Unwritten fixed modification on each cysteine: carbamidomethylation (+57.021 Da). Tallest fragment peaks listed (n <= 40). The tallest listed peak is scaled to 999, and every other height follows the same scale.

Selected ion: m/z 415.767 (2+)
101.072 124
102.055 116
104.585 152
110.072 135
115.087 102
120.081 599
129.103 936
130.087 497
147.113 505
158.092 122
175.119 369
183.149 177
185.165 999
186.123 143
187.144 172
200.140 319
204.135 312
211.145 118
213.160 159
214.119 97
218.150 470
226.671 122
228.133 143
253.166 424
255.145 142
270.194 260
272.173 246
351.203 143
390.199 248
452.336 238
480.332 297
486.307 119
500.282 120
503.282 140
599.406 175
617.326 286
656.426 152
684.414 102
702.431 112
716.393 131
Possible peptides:
* LRPIFGK (98%)
Modified residues: none; Chemical formula: C40H67N11O8; Calculated mass: 829.5174 Da; Backbone bonds with an ion: 4 of 6; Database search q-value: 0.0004; Neutral mass: 829.519 Da
Peak identities:
101.072 124 none
102.055 116 none
104.585 152 none
110.072 135 none
115.087 102 none
120.081 599 imm(F)
129.103 936 y1-H2O
130.087 497 y1-NH3
147.113 505 y1
158.092 122 none
175.119 369 none
183.149 177 none
185.165 999 none
186.123 143 y2-H2O
187.144 172 none
200.140 319 none
204.135 312 y2
211.145 118 none
213.160 159 none
214.119 97 none
218.150 470 none
226.671 122 none
228.133 143 none
253.166 424 b2-NH3
255.145 142 none
270.194 260 b2
272.173 246 none
351.203 143 y3
390.199 248 none
452.336 238 a4
480.332 297 b4
486.307 119 none
500.282 120 none
503.282 140 none
599.406 175 none
617.326 286 none
656.426 152 a6
684.414 102 b6
702.431 112 none
716.393 131 none
Likely co-fragmented peptide: LVNIGDAK, 2+, precursor 415.24. Ions: b2 213.160, y2 218.150, y4 390.199, y5 503.282, y6 617.326, y7 716.393

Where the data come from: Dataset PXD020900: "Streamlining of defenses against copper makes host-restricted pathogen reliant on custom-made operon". Source species: Bordetella bronchiseptica. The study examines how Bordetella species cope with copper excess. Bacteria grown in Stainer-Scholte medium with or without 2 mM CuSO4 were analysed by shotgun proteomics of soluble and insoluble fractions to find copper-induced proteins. Sample conditions: material: cells; medium: Stainer-Scholte medium. The proteins underwent trypsin digestion. The mass spectrometer used for acquisition was Q Exactive.